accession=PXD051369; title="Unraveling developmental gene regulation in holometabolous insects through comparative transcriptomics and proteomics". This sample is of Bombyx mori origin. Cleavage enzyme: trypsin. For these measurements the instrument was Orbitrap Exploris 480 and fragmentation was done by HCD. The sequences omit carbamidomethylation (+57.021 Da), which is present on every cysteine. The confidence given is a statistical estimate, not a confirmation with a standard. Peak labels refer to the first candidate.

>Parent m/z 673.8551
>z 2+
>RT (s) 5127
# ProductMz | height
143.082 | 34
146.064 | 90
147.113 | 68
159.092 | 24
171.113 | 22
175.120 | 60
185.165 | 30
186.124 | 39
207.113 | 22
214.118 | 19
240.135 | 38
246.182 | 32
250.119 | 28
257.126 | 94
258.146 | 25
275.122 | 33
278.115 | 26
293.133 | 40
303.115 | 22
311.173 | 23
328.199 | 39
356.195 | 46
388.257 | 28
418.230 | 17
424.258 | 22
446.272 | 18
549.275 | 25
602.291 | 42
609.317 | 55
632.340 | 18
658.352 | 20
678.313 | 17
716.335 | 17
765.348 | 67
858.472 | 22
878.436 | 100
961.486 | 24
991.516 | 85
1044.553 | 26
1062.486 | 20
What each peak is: 147.11 y1 +K; 246.18 y2 +V; 418.23 y4 +GD; 549.28 y5 +M; 678.31 y6 +E; 765.35 y7 +S; 878.44 y8 +L; 991.52 y9 +L; 143.08 b2 +AA; 257.13 b3 +N; 356.20 b4 +V; 328.20 a4
ID: AANVLLSEMGDVK (0.99)
Modifications: none; Calculated monoisotopic mass: 1345.6912 Da; Error: +3.3 ppm; Bonds covered: 10 of 12; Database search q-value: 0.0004; Measured neutral mass: 1345.696 Da